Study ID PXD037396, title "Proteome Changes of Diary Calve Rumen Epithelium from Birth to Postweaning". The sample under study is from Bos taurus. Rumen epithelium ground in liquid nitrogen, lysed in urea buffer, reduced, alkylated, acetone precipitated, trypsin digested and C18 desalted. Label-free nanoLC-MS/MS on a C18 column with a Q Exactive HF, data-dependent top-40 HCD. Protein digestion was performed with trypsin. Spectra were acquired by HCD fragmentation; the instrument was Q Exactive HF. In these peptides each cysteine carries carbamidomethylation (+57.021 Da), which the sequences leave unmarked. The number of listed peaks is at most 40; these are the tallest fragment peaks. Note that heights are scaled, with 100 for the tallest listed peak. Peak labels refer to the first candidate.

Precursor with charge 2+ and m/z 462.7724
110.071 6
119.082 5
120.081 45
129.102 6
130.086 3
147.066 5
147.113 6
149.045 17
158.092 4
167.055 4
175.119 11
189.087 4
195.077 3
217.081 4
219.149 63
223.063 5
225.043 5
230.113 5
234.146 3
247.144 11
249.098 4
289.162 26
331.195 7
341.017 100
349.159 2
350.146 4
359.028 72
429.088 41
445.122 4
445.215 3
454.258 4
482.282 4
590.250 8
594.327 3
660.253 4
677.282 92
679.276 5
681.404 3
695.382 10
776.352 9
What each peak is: [(175.119, "y1"), (681.404, "y7"), (158.092, "y1-17"), (331.195, "b7-18(2+)"), (454.258, "precursor-17(2+)")]
Likeliest peptide: RSPGPALAR (90%)
Mods: none
Formula: C39H69N15O11
Mass error: +0.2 ppm
Share of listed intensity explained: 5%
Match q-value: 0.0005
Protein: Forkhead box protein K1 (FOXK1, F1MP14)
Protein's organism: Bos taurus
Observed mass: 923.530 Da
Another precursor seems to contribute: FVSEGDGGR, charge 2, m/z 462.21; its peaks: b2 247.144, y3 289.162, y6 590.250, y7 677.282, y8 776.352